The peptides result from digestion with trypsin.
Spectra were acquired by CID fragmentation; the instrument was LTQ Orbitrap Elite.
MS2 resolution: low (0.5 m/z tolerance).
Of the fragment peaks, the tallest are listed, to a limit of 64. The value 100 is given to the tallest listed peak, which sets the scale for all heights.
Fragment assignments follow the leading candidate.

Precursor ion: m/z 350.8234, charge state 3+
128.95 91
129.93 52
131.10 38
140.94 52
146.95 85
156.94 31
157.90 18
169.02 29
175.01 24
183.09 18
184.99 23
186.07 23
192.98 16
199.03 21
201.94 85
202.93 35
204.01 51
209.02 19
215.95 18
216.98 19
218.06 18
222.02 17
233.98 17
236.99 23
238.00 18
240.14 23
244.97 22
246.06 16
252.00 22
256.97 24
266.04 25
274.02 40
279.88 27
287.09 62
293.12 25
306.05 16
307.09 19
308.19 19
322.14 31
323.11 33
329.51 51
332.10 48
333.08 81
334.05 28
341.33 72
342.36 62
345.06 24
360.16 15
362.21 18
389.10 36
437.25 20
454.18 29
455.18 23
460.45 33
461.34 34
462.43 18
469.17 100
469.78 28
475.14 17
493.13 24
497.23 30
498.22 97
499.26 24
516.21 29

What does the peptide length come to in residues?
8 amino acid residues.

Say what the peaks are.
146.95: y1
274.02: b2
279.88: b4++
362.21: y3
389.10: y6++
469.17: y7++
493.13: y4

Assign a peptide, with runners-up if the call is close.
LC[+57.0215]M[+15.9949]HMQSK 0.85; LC[+57.0215]MHM[+15.9949]QSK 0.10

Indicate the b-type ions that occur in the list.
b2 and b4.

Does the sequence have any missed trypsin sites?
Zero missed sites.

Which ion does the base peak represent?
m/z 469.17 is assigned as y7++, that is, the last 7 residues (CMHMQSK), charge 2+.